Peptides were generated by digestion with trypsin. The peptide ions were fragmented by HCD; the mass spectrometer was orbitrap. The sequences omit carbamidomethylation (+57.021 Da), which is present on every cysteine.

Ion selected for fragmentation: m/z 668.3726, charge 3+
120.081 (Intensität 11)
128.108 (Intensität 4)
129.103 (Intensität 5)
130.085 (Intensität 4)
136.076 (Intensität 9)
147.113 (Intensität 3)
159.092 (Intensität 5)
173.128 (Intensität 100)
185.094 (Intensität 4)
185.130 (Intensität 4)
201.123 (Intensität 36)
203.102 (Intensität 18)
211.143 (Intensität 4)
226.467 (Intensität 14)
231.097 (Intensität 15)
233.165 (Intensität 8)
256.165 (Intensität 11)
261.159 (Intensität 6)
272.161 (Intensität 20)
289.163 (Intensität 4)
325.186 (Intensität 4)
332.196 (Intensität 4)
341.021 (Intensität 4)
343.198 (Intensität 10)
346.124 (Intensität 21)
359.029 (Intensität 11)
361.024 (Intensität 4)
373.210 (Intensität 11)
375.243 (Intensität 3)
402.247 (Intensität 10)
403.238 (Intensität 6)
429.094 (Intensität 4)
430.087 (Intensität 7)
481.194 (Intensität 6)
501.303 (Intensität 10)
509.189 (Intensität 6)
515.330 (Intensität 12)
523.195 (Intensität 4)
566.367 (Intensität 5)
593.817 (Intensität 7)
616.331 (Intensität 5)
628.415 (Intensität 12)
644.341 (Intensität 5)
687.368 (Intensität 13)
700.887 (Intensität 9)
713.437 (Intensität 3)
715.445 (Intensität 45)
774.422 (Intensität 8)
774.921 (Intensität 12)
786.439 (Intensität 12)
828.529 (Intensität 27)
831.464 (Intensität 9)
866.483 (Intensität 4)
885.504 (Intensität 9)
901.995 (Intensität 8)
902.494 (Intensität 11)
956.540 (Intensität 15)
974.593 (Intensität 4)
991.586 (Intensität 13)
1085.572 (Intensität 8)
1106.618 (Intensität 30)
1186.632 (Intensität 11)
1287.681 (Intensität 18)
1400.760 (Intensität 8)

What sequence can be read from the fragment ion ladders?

A precursor at m/z 668.3726 with charge 3+ means a neutral mass of 2002.096 Da.

The y series goes from the C-terminus, and its starting value is water plus a proton (19.018):
y1 147.113: +128.095 = K
y3 373.210: +226.097 = a gap, perhaps E + P
y4 501.303: +128.093 = K
y5 616.331: +115.028 = D
y6 687.368: +71.037 = A
y7 786.439: +99.071 = V
y8 885.504: +99.065 = V
y9 956.540: +71.036 = A
y10 1085.572: +129.032 = E
y11 1186.632: +101.060 = T
y12 1287.681: +101.049 = T
y13 1400.760: +113.079 = L/I
Gap between the last y ion and the whole peptide (MH+): 602.34 = residues left unassigned

In the b series, reading runs from the N-terminus and begins at a proton (1.007):
b2 201.123: +200.116 = a gap, perhaps L/I + S, or T + V
b3 272.161: +71.038 = A
b4 343.198: +71.037 = A

Across the two ladders, b 343.198 to the complement of y 1400.760: 260.15 = a gap, perhaps F + L/I

From these steps alone: <gap 200.116>AA<gap 260.15>LTTEAVVADK<gap 226.097>K. Mass does not tell L from I, so L stands for either.

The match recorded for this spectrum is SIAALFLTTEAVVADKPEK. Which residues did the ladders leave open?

200.116 Da is SI, whose residues add up to 200.116.
260.15 Da is LF, whose residues add up to 260.152.
226.097 Da is PE, whose residues add up to 226.095.
Whole peptide: calculated 2002.099 Da, measured 2002.096.

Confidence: confident
Assignments: 173.128 a2, 201.123 b2, 272.161 b3, 203.102 internal-TT, 1287.681 y12, 231.097 internal-TE, 956.540 y9, 687.368 y6, 786.439 y7, 774.921 y14++ isotope, 120.081 Imm-F, 902.494 y17++ isotope, 373.210 y3, 256.165 internal-IAA, 1186.632 y11, 501.303 y4, 343.198 b4, 885.504 y8, 700.887 y13++, 1400.760 y13, 774.422 y14++, 233.165 internal-LF-CO, 1085.572 y10, 901.995 y17++, 593.817 y11++, 261.159 internal-LF, 616.331 y5, 129.103 y1-H2O, 644.341 y12++, 325.186 b4-H2O, 866.483 y16++, 185.094 internal-TT-H2O, 185.130 internal-IA, 332.196 internal-ALF, 130.085 y1-NH3, 147.113 y1